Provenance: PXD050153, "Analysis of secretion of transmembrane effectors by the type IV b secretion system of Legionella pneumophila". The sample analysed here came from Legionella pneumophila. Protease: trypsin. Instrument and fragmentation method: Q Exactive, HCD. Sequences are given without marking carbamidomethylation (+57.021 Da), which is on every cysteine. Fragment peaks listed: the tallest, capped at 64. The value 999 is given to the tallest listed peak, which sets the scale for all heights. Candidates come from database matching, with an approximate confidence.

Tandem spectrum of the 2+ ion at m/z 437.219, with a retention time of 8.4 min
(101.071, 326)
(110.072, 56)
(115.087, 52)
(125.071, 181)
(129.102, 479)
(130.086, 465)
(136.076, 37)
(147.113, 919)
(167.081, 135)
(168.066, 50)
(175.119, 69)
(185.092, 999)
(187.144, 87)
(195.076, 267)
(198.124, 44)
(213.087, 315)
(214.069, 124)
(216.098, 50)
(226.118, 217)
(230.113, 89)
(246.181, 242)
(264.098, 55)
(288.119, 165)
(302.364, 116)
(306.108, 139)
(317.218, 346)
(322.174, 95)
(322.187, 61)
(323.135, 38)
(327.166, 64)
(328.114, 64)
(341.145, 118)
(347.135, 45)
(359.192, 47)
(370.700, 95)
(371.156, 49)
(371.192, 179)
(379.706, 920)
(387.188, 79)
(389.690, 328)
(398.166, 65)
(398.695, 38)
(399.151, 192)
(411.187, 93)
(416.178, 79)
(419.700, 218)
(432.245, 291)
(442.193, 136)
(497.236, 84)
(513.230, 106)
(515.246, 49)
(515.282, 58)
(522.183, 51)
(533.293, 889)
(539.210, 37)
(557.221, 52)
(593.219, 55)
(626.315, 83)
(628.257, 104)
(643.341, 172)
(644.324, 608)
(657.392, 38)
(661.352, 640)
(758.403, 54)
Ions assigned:
147.113: y1
246.181: y2
317.218: y3
432.245: y4
533.293: y5
661.352: y6
758.403: y7
379.706: y7^2
213.087: b2
341.145: b3
442.193: b4
557.221: b5
628.257: b6
129.102: y1-18
130.086: y1-17
515.282: y5-18
643.341: y6-18
644.324: y6-17
322.174: y6-18^2
370.700: y7-18^2
371.192: y7-17^2
195.076: b2-18
323.135: b3-18
539.210: b5-18
185.092: a2
198.124: int. PQ-28
226.118: int. PQ
230.113: int. QT
288.119: int. TDA
327.166: int. PQT
387.188: int. TDAV
416.178: int. QTDA
513.230: int. PQTDA
101.071: imm(Q)
Peptide call: DPQTDAVK 99%
Modified residues: none | Explained intensity: 78% | Cleavages seen: 7 of 7 | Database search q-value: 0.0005 | Precursor neutral mass: 872.423 Da